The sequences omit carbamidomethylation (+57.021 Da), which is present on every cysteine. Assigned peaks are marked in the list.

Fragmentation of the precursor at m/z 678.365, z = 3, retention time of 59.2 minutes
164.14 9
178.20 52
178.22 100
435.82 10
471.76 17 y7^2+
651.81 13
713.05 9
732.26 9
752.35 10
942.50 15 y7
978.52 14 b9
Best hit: LLLNHASDNIPK(gg)ADEIR
Confidence in the match: tentative, 60%
Also possible: anything else (tentative, 40%)
Neutral mass: 2032.073 Da

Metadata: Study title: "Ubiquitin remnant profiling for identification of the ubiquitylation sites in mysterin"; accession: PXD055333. Organism: Homo sapiens. Recorded for this sample: strain: HEK293T; material: cells; genotype: mysterin RING finger and RZ finger mutant (H4014N/H4509A) overexpression; extract: K-ε-GG ubiquitin remnant peptide enrichment. Proteins were cut into peptides with trypsin. Instrument = Orbitrap Fusion Lumos; fragmentation = HCD.